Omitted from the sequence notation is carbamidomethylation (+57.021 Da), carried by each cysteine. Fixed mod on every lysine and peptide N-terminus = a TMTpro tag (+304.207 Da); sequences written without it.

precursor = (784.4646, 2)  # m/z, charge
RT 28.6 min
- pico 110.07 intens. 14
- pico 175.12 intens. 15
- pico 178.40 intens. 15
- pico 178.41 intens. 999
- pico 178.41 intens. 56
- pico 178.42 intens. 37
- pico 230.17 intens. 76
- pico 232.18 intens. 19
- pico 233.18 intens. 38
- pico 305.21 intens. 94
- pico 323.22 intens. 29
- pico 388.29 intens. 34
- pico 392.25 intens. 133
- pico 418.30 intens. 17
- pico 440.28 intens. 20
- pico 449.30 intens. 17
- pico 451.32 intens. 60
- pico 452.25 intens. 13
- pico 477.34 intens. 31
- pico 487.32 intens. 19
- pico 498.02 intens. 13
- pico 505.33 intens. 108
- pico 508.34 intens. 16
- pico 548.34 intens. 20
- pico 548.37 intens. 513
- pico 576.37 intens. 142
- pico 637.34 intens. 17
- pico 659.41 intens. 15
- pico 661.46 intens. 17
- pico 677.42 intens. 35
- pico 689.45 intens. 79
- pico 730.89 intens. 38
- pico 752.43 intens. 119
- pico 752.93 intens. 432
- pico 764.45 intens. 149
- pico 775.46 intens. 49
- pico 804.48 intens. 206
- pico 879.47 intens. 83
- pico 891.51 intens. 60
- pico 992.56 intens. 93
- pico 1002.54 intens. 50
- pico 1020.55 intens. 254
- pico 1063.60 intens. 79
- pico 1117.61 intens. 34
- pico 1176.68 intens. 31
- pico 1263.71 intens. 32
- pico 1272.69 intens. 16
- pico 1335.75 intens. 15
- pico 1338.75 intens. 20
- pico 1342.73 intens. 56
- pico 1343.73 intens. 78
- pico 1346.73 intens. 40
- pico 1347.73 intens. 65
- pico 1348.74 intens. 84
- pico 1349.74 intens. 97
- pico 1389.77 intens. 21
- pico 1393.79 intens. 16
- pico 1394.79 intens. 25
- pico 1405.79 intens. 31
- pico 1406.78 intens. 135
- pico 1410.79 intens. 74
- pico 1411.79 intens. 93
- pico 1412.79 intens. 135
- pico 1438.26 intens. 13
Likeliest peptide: SIALDSEPK - confident
Elemental formula: C57[13C]14H120N12[15N]4O22
Theoretical neutral mass: 1566.9114 Da
Matched intensity: 43%
Backbone bonds with an ion: 8 of 8
Species: Homo sapiens
Neutral mass: 1566.915 Da
Assigned peaks:
- pico 110.07 intens. 14 <?>
- pico 175.12 intens. 15 <?>
- pico 178.40 intens. 15 <?>
- pico 178.41 intens. 999 <?>
- pico 178.41 intens. 56 <?>
- pico 178.42 intens. 37 <?>
- pico 230.17 intens. 76 <?>
- pico 232.18 intens. 19 <?>
- pico 233.18 intens. 38 <?>
- pico 305.21 intens. 94 <whole tag>
- pico 323.22 intens. 29 <?>
- pico 388.29 intens. 34 <?>
- pico 392.25 intens. 133 <b1>
- pico 418.30 intens. 17 <?>
- pico 440.28 intens. 20 <?>
- pico 449.30 intens. 17 <?>
- pico 451.32 intens. 60 <y1>
- pico 452.25 intens. 13 <?>
- pico 477.34 intens. 31 <a2>
- pico 487.32 intens. 19 <b2-H2O>
- pico 498.02 intens. 13 <?>
- pico 505.33 intens. 108 <b2>
- pico 508.34 intens. 16 <?>
- pico 548.34 intens. 20 <?>
- pico 548.37 intens. 513 <y2>
- pico 576.37 intens. 142 <b3>
- pico 637.34 intens. 17 <?>
- pico 659.41 intens. 15 <y3-H2O>
- pico 661.46 intens. 17 <a4>
- pico 677.42 intens. 35 <y3>
- pico 689.45 intens. 79 <b4>
- pico 730.89 intens. 38 <?>
- pico 752.43 intens. 119 <?>
- pico 752.93 intens. 432 <?>
- pico 764.45 intens. 149 <y4>
- pico 775.46 intens. 49 <prec-H2O^2>
- pico 804.48 intens. 206 <b5>
- pico 879.47 intens. 83 <y5>
- pico 891.51 intens. 60 <b6>
- pico 992.56 intens. 93 <y6>
- pico 1002.54 intens. 50 <b7-H2O>
- pico 1020.55 intens. 254 <b7>
- pico 1063.60 intens. 79 <y7>
- pico 1117.61 intens. 34 <b8>
- pico 1176.68 intens. 31 <y8>
- pico 1263.71 intens. 32 <?>
- pico 1272.69 intens. 16 <?>
- pico 1335.75 intens. 15 <?>
- pico 1338.75 intens. 20 <?>
- pico 1342.73 intens. 56 <?>
- pico 1343.73 intens. 78 <?>
- pico 1346.73 intens. 40 <?>
- pico 1347.73 intens. 65 <?>
- pico 1348.74 intens. 84 <?>
- pico 1349.74 intens. 97 <?>
- pico 1389.77 intens. 21 <?>
- pico 1393.79 intens. 16 <?>
- pico 1394.79 intens. 25 <?>
- pico 1405.79 intens. 31 <?>
- pico 1406.78 intens. 135 <?>
- pico 1410.79 intens. 74 <?>
- pico 1411.79 intens. 93 <?>
- pico 1412.79 intens. 135 <?>
- pico 1438.26 intens. 13 <?>

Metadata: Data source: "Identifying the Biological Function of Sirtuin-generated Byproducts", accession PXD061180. The sample originates from Homo sapiens. Sample details: strain: HCT116; material: cell lysate; extract: soluble fraction after 48-58 °C heat gradient; multiplexed treatments: water control, O-acetyl-ADP-ribose, ADP-ribose, nicotinamide, NAD, AMP (1 mM each). The proteins underwent trypsin digestion. Setup: Orbitrap Fusion Lumos, HCD.